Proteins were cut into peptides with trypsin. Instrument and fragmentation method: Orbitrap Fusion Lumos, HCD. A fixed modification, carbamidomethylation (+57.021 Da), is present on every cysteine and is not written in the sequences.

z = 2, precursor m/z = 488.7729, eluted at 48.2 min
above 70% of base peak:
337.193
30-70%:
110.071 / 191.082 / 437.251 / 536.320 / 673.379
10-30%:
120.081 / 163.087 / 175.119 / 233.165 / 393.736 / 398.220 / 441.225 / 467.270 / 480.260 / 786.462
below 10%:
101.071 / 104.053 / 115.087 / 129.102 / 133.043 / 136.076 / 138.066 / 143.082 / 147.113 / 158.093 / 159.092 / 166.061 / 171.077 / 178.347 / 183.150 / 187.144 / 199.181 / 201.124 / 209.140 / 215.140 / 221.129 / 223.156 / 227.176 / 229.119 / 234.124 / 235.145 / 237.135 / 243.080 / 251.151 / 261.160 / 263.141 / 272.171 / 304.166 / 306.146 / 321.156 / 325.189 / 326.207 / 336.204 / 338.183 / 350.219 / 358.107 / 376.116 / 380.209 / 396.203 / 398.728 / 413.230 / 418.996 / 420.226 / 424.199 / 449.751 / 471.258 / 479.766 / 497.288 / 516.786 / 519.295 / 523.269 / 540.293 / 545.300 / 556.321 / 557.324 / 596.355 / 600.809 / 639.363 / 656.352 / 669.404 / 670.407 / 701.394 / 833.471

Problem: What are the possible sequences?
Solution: (carb)-FLHVVYR, high

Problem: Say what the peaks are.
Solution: [(337.193, "y5++"), (536.320, "y4"), (673.379, "y5"), (437.251, "y3"), (110.071, "imm(H)"), (191.082, "b1"), (393.736, "y6++"), (163.087, "a1"), (120.081, "imm(F)"), (175.119, "y1"), (480.260, "precursor-NH3++"), (441.225, "b3"), (786.462, "y6"), (136.076, "imm(Y)"), (251.151, "internal-LH"), (338.183, "y2"), (237.135, "internal-HV"), (209.140, "internal-HV-CO"), (321.156, "y2-NH3"), (540.293, "b4"), (413.230, "a3"), (223.156, "internal-LH-CO"), (350.219, "internal-LHV"), (263.141, "internal-VY"), (158.093, "y1-NH3"), (656.352, "y5-NH3"), (304.166, "b2"), (336.204, "internal-HVV"), (639.363, "b5"), (420.226, "y3-NH3"), (519.295, "y4-NH3"), (235.145, "internal-VY-CO"), (479.766, "precursor-H2O++")]

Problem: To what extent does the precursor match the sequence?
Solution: m/z calculated: 488.7718. Resulting error: +2.3 ppm.

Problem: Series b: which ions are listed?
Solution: b1, b2, b3, b4 and b5.